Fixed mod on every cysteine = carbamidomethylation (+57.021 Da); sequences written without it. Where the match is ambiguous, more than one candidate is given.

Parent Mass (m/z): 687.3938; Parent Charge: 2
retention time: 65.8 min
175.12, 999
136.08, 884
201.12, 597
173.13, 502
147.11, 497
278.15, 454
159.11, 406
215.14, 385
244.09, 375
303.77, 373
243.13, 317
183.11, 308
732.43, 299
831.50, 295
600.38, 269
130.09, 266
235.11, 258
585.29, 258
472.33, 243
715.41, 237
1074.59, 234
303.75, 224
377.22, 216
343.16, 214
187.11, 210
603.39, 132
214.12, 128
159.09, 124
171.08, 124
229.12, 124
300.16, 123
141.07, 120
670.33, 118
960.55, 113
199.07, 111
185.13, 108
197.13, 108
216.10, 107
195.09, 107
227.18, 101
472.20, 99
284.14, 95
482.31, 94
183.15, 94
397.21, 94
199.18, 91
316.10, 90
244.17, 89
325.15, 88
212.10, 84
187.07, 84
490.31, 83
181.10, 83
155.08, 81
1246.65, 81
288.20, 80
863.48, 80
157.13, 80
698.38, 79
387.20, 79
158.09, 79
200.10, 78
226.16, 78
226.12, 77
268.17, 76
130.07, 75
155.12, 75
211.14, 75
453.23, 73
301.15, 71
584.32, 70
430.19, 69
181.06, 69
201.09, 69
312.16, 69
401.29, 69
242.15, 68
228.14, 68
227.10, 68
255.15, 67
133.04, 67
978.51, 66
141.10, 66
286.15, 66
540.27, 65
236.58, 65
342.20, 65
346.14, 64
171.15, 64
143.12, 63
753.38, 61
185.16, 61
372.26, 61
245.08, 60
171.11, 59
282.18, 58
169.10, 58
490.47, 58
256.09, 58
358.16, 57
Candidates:
#1 ISVNEVELLVMK 0.99
Mods: none | Formula: C61H108N14O19S | Precursor mass error: +6.9 ppm | Bonds covered: 10 of 11 | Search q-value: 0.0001 | From protein: 26S proteasome non-ATPase regulatory subunit 13 (PSMD13, A0A5F5PPJ1) | Taxon: Equus caballus
Interpreted peaks:
- 201.12: b2+
- 173.13: a2+
- 147.11: y1+
- 278.15: y2+
- 183.11: b2-H2O+
- 732.43: y6+
- 831.50: y7+
- 130.09: y1-NH3+
- 715.41: y6-NH3+
- 1074.59: y9+
- 377.22: y3+
- 343.16: int VNE
- 603.39: y5+
- 960.55: y8+
- 472.20: int NEVE
- 397.21: b4-NH3+
- 325.15: int VNE-H2O
- 490.31: y4+
- 301.15: int SVN
- 430.19: int SVNE
- 342.20: int VEL
- 753.38: b7-H2O+
- 282.18: b3-H2O+
- 358.16: int EVE

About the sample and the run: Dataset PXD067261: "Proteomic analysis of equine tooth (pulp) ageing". Sample source (organism): Equus caballus. The sample: material: dental pulp of cheek tooth; extract: guanidine hydrochloride extract. Protein cleavage by trypsin. Data acquired on Q Exactive HF.